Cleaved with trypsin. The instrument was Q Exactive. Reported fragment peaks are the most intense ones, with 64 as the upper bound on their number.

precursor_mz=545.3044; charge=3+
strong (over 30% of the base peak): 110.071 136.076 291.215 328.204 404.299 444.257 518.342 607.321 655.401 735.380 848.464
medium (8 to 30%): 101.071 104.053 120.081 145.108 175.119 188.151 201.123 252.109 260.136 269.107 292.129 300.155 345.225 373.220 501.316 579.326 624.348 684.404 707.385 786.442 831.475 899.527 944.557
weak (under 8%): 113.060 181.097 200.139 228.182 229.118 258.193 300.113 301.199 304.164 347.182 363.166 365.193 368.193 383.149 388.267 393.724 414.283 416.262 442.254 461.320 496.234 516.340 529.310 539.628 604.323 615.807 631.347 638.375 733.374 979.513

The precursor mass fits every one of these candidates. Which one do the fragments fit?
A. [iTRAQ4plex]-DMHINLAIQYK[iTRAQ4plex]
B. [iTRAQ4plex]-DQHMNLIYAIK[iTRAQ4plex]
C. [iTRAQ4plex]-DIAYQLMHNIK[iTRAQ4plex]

C; [iTRAQ4plex]-DIAYQLMHNIK[iTRAQ4plex]. Matching b and y ions: 2 for A, 4 for B and 17 for C.

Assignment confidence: 99%
Fragment ions: 291.22 = y1 +K[iTRAQ4plex], 404.30 = y2 +I, 518.34 = y3 +N, 655.40 = y4 +H, 328.20 = y4++, 786.44 = y5 +M, 393.72 = y5++, 899.53 = y6 +L, 631.35 = y9++ +AYQ, 260.14 = b1 +[iTRAQ4plex]-D, 373.22 = b2 +I, 444.26 = b3 +A, 607.32 = b4 +Y, 735.38 = b5 +Q, 848.46 = b6 +L, 979.51 = b7 +M, 615.81 = b9++ +HN, 501.32 = y3-NH3, 638.38 = y4-NH3, 345.23 = a2, 416.26 = a3, 579.33 = a4, 707.39 = a5, 539.63 = prec-NH3+++, 252.11 = internal-HN, 269.11 = internal-MH, 292.13 = internal-YQ, 363.17 = internal-AYQ, 365.19 = internal-HNI, 383.15 = internal-MHN, 496.23 = internal-LMHN, 101.07 = immonium Q, 104.05 = immonium M, 110.07 = immonium H, 136.08 = immonium Y, 145.11 = intact tag